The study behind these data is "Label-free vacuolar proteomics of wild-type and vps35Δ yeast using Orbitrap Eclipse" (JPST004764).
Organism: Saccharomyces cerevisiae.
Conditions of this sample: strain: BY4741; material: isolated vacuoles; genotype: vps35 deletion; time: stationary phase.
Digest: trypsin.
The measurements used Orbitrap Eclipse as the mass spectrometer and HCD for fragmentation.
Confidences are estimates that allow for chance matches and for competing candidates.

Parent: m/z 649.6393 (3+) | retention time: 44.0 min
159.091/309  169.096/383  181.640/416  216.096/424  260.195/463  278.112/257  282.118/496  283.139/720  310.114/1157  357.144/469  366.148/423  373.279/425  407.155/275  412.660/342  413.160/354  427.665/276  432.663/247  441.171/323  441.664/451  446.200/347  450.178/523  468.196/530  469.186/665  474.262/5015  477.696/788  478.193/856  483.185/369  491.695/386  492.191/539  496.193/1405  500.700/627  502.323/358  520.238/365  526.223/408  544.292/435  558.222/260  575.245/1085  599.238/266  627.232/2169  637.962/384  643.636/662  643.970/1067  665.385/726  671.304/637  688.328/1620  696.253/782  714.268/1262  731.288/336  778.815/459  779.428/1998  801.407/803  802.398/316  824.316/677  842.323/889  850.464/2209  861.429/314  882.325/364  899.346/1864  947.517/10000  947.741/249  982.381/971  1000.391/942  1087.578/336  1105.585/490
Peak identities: 260.195 y2 +IK, 373.279 y3 +L, 502.323 y4 +E, 665.385 y5 +Y, 779.428 y6 +N, 850.464 y7 +A, 947.517 y8 +P, 474.262 y8^2, 1105.585 y10 +GT, 310.114 b3 +N(deam)GH, 496.193 b4 +W, 627.232 b5 +M, 714.268 b6 +S, 842.323 b7 +Q, 899.346 b8 +G, 450.178 b8^2, 1000.391 b9 +T, 500.700 b9^2, 1087.578 y10-H2O, 544.292 y10-H2O^2, 696.253 b6-H2O, 824.316 b7-H2O, 412.660 b7-H2O^2, 882.325 b8-NH3, 441.171 b8-H2O^2, 441.664 b8-NH3^2, 982.381 b9-H2O, 491.695 b9-H2O^2, 492.191 b9-NH3^2, 778.815 b14-H2O^2, 282.118 a3, 468.196 a4, 599.238 a5, 643.636 precursor-H2O^3, 169.096 int PA, 216.096 int SQ, 278.112 int NY, 283.139 int PAN, 407.155 int NYE, 446.200 int PANY, 478.193 int ANYE, 520.238 int NYEL, 575.245 int PANYE, 688.328 int PANYEL, 159.091 immonium W, 413.160 b7-H2O^2 M+1, 643.970 precursor-H2O^3 M+1
Match: N(deam)GHWMSQGTPANYELIK
Conf.: secure
Modified residues: deamidation on N1
Error: -1.6 ppm
Share of listed intensity explained: 87%
Bond coverage: 13 of 16
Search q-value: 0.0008
Protein match: Ribonuclease T2-like (RNY1, Q02933)
Organism: Saccharomyces cerevisiae
Order not shown by the fragments: N1-H3, I16-K17